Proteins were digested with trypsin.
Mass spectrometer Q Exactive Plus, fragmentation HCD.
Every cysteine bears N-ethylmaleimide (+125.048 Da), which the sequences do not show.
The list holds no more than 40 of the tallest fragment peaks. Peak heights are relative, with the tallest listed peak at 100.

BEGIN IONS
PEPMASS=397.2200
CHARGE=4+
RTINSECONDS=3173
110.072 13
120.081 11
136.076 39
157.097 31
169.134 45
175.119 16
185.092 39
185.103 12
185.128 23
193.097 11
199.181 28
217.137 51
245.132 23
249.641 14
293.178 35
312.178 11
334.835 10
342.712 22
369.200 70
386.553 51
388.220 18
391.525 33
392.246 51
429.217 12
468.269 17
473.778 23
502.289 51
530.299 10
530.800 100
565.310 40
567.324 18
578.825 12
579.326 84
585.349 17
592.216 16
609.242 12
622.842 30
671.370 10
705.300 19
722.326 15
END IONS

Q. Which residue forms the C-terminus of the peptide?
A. Arginine, R.

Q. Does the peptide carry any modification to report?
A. Yes, it carries a heavy SILAC label on R13 and a heavy SILAC label on R14.

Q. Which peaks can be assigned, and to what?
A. 110.072 = imm. H, 136.076 = imm. Y, 157.097 = internal PS-CO, 185.092 = internal PS, 185.128 = y1, 217.137 = a2, 245.132 = b2, 293.178 = y4++, 342.712 = y5++, 386.553 = y10+++, 392.246 = y6++, 429.217 = b4, 473.778 = y7++, 502.289 = y8++, 530.800 = y9++, 579.326 = y10++, 585.349 = y4, 622.842 = y11++, 671.370 = y12++

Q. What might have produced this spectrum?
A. IMPSPGGYVVPHR(+10.01)R(+10.01)
Match probability: 99%

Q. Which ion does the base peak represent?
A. m/z 530.800 corresponds to y9++, i.e. the last 9 residues (GGYVVPHRR), charge 2+.

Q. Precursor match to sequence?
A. From the calculated m/z, 397.2188, an error of +3.0 ppm follows.